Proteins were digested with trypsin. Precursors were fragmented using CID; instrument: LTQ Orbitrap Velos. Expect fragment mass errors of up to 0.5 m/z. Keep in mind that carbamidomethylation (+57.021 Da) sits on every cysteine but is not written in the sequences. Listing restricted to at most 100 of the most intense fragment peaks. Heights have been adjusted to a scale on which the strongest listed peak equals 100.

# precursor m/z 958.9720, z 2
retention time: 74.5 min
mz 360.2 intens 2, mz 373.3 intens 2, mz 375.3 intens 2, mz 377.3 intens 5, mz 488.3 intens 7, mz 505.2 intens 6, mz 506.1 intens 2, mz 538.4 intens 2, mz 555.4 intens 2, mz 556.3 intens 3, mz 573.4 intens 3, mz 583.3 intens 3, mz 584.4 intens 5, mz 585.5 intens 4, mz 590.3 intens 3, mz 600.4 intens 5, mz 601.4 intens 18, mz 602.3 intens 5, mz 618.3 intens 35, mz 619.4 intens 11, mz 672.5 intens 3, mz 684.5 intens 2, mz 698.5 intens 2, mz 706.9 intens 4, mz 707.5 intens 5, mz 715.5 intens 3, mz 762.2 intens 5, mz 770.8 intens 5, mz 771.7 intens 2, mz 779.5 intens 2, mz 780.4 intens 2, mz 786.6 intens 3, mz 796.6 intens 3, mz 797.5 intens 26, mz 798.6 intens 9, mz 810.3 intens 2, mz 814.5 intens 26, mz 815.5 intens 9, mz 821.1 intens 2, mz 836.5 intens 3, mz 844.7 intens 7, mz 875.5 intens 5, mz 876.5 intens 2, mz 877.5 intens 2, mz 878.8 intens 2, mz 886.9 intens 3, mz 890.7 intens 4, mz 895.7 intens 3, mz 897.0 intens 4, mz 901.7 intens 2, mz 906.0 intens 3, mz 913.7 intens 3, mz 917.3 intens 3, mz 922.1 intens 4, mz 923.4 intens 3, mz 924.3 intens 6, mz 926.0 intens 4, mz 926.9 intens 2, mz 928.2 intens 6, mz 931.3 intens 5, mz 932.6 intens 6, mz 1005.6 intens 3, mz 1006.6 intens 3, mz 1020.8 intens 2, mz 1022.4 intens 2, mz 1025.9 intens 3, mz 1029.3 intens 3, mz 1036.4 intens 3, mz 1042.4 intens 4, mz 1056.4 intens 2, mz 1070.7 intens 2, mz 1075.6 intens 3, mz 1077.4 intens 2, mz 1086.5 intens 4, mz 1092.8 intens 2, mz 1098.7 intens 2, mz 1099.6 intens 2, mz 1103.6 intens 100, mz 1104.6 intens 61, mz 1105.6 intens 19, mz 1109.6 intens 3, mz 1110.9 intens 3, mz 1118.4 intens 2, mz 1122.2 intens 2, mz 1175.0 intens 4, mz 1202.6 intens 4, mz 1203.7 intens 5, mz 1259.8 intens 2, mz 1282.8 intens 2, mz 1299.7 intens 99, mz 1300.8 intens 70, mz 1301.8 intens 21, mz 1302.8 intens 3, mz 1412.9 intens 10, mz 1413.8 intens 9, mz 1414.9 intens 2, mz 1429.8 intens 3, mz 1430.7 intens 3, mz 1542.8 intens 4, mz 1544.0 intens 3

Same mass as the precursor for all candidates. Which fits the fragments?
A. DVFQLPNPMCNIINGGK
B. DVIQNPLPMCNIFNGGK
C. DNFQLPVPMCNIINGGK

DNFQLPVPMCNIINGGK, labeled C. The matched b and y ions number 13 for A, 6 for B and 21 for C.

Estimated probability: 99%
What each peak is: y4 = 375.3 | y6 = 601.4 | y8 = 875.5 | y9 = 1006.6 | y10 = 1103.6 | y12 = 1299.7 | y13 = 1412.9 | b3 = 377.3 | b4 = 505.2 | b5 = 618.3 | b7 = 814.5 | b12 = 1429.8 | b13 = 1542.8 | y6-17 = 584.4 | y10-17 = 1086.5 | b3-17 = 360.2 | b7-17 = 797.5 | a5 = 590.3 | a7 = 786.6 | b4+i = 506.1 | y6+i = 602.3 | b5+i = 619.4 | b7-17+i = 798.6 | b7+i = 815.5 | y8+i = 876.5 | y10+i = 1104.6 | y12+i = 1300.8 | y13+i = 1413.8 | b12+i = 1430.7